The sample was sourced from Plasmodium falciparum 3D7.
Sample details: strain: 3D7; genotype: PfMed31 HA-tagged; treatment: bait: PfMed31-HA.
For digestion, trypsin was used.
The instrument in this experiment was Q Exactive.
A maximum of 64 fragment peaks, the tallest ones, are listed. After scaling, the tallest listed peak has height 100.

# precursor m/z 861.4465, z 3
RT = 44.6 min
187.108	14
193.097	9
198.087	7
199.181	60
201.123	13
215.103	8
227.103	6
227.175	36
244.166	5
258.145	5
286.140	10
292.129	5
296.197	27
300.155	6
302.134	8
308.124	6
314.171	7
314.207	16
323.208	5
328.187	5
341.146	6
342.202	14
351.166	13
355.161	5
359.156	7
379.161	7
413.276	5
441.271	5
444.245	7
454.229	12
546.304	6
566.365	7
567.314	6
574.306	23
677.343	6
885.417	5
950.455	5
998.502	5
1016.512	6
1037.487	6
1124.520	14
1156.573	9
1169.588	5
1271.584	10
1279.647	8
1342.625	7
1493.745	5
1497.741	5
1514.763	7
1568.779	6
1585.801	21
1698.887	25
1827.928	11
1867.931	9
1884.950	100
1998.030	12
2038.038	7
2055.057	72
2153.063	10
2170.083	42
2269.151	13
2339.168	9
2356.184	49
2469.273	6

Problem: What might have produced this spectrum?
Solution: ILSVDGIGEIANNLSALNVDENRR, 0.90

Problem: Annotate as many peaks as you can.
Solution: [(187.11, "internal-SV"), (199.18, "a2"), (201.12, "internal-LS"), (215.10, "internal-VD"), (227.18, "b2"), (286.14, "internal-DGI"), (296.20, "b3-H2O"), (300.16, "internal-IGE"), (302.13, "internal-SVD"), (314.17, "internal-EIA"), (314.21, "b3"), (359.16, "internal-SVDG"), (413.28, "b4"), (567.31, "b6-H2O"), (574.31, "y4"), (885.42, "y7-NH3"), (998.50, "y8-NH3"), (1156.57, "y10-NH3"), (1169.59, "y22-H2O(2+)"), (1279.65, "b13-NH3"), (1497.74, "y13-NH3"), (1514.76, "y13"), (1568.78, "y14-NH3"), (1585.80, "y14"), (1698.89, "y15"), (1827.93, "y16"), (1867.93, "y17-NH3"), (1884.95, "y17"), (1998.03, "y18"), (2038.04, "y19-NH3"), (2055.06, "y19"), (2153.06, "y20-NH3"), (2170.08, "y20"), (2269.15, "y21"), (2339.17, "y22-NH3"), (2356.18, "y22"), (2469.27, "y23")]
Likely also present: ASGYAFSSSWMNWVK, charge 2, m/z 860.89; its peaks: b4 379.16, y4 546.30, y5 677.34, y7 950.46, y8 1037.49, y9 1124.52, y10 1271.58, y11 1342.63